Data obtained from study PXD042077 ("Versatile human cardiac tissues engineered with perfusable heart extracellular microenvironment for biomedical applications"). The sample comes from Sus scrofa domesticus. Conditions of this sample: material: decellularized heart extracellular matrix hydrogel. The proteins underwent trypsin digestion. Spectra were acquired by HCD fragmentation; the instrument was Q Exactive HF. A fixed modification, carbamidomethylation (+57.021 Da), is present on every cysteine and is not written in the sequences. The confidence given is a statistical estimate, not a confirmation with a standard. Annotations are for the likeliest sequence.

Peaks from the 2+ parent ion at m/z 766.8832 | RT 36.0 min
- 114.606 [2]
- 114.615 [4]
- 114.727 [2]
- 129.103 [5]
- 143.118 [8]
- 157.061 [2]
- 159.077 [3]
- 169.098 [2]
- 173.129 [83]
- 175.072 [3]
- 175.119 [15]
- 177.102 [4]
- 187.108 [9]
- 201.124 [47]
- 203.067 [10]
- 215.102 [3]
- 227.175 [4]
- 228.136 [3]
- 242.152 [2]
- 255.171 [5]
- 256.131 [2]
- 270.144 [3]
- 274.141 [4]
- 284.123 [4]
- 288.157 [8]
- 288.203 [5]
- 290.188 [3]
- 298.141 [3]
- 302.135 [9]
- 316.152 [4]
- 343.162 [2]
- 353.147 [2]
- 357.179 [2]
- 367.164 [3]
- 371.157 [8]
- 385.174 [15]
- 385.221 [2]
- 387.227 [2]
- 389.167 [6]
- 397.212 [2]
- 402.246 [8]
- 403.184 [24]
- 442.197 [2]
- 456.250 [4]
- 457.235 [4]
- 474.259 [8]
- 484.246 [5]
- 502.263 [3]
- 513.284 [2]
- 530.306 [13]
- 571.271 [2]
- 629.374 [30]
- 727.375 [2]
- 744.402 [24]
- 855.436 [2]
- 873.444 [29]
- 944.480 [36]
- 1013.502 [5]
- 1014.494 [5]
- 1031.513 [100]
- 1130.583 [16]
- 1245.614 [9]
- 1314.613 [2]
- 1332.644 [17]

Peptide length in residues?
Residues: 14.

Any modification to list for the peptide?
Modifications to report: none.

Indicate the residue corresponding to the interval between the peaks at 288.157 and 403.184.
The separation is 115.027, consistent with aspartate (D) at residue mass 115.027.

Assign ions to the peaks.
175.119,y1+ +R
288.203,y2+ +L
402.246,y3+ +N
530.306,y4+ +Q
629.374,y5+ +V
744.402,y6+ +D
873.444,y7+ +E
944.480,y8+ +A
1031.513,y9+ +S
1130.583,y10+ +V
1245.614,y11+ +D
1332.644,y12+ +S
201.124,b2+ +SL
288.157,b3+ +S
403.184,b4+ +D
385.221,y3-NH3+
513.284,y4-NH3+
727.375,y6-NH3+
855.436,y7-H2O+
1013.502,y9-H2O+
1014.494,y9-NH3+
270.144,b3-H2O+
385.174,b4-H2O+
484.246,b5-H2O+
571.271,b6-H2O+
173.129,a2+
159.077,int. SA
169.098,int. VS-H2O
175.072,int. SD-CO
187.108,int. VS
203.067,int. SD
215.102,int. DV
228.136,int. VQ
284.123,int. SDV-H2O
298.141,int. LSD-H2O
302.135,int. SDV
316.152,int. LSD
343.162,int. DVQ
389.167,int. SDVS

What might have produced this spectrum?
SLSDVSAEDVQNLR
Confidence: 0.99
Other candidates: nothing close

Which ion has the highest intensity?
m/z 1031.513 is labelled y9+, which refers to the last 9 residues (SAEDVQNLR), charge 1+.

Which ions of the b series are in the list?
b2, b3 and b4.